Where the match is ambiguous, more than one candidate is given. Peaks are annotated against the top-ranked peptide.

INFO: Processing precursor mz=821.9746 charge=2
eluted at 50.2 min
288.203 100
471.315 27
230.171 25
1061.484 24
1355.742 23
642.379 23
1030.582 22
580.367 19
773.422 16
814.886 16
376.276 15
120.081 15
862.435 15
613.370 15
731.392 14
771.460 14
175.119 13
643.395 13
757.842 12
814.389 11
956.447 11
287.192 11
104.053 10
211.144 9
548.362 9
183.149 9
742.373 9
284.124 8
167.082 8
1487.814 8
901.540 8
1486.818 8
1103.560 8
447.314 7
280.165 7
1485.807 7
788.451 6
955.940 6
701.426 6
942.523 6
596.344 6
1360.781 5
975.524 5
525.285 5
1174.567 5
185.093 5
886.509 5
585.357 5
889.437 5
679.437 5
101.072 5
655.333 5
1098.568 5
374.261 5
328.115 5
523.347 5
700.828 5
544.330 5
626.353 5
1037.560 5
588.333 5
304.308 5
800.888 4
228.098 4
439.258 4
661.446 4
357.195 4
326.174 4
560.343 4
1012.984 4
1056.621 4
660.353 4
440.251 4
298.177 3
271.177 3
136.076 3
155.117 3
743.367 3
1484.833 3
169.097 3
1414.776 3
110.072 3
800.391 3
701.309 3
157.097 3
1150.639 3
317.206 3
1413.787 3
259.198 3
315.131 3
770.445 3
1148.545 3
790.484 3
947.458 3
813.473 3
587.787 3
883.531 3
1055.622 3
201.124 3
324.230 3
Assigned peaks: 175.119 [y1 +R]; 288.203 [y2 +L]; 613.370 [y5 +PLD]; 942.523 [y8 +SIE]; 1055.622 [y9 +L]; 287.192 [b1 +(+229.16)-G]; 588.333 [b4 +PGF]; 701.426 [b5 +L]; 788.451 [b6 +S]; 901.540 [b7 +I]; 1030.582 [b8 +E]; 1355.742 [b11 +PLD]; 271.177 [y2-NH3]; 596.344 [y5-NH3]; 770.445 [b6-H2O]; 883.531 [b7-H2O]; 259.198 [a1]; 560.343 [a4]; 326.174 [PLD internal]; 439.258 [PLDL internal]; 120.081 [immonium F]; 230.171 [cleaved tag]
Interpretation: (+229.16)-GPGFLSIEPLDLR
Probability correct: 99%
Close rivals: none in contention
Molecular formula: C73[13C]4H124N17[15N]O21 | Precursor mass error: +3.3 ppm | Share of listed intensity explained: 35% | Cleavages seen: 8 of 12 | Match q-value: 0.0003
Likely also present: (+229.16)-NVTVQPDDPISFMQLTAK(+229.16) [z=3] - 376.276 [y1]; 447.314 [y2]; 544.330 [b3]; 548.362 [y3]; 643.395 [b4]; 661.446 [y4]; 771.460 [b5]; 1098.568 [b8]

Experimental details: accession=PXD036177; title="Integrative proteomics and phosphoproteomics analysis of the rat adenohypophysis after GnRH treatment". Source organism: Rattus norvegicus. Conditions of this sample: material: adenohypophysis; multiplexed conditions: negative control and GnRH (gonadorelin) treated. The protease here was trypsin. Note that the data were acquired on Q Exactive HF with HCD fragmentation.